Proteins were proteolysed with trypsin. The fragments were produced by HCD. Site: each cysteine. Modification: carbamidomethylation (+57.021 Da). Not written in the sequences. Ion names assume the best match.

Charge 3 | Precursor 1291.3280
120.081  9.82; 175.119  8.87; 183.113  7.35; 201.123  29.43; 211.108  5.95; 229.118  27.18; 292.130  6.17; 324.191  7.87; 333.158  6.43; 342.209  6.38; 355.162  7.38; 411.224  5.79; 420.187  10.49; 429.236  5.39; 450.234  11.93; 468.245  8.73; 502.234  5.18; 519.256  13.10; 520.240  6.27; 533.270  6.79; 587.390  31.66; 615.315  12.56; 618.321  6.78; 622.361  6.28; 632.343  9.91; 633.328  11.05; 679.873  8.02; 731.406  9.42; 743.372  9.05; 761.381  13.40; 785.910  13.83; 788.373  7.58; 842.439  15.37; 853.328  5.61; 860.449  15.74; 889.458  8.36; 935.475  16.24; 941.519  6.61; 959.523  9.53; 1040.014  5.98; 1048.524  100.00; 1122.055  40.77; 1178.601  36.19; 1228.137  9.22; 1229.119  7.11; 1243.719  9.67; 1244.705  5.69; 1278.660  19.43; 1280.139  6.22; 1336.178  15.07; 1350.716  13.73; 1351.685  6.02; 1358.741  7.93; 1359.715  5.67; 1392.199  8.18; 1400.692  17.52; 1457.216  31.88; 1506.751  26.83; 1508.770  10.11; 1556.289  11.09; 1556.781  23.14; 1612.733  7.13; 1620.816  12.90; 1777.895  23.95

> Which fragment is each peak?
175.119 y1, 587.390 y5, 1243.719 y11, 622.361 y11^2, 1358.741 y12, 679.873 y12^2, 785.910 y14^2, 935.475 y18^2, 1048.524 y20^2, 1122.055 y21^2, 1178.601 y22^2, 1228.137 y23^2, 1278.660 y24^2, 1336.178 y25^2, 1400.692 y26^2, 1457.216 y27^2, 1506.751 y28^2, 1556.289 y29^2, 229.118 b2, 342.209 b3, 429.236 b4, 633.328 b6, 761.381 b7, 860.449 b8, 959.523 b9, 1040.014 y20-NH3^2, 1392.199 y26-NH3^2, 211.108 b2-H2O, 324.191 b3-H2O, 411.224 b4-H2O, 468.245 b5-H2O, 615.315 b6-H2O, 743.372 b7-H2O, 842.439 b8-H2O, 941.519 b9-H2O, 201.123 a2, 292.130 internal SGF, 333.158 internal GFQ, 420.187 internal SGFQ, 120.081 imm. F, 1556.781 y29^2+i

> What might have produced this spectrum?
EVLSGFQVVLEDTVLFPEGGGQPDDRGTINDISVLR
Match confidence: 0.99

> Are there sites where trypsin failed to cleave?
1 altogether: after R26.

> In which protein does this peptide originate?
Alanyl-tRNA editing protein Aarsd1 (AARSD1, Q9BTE6), residues 36 to 71.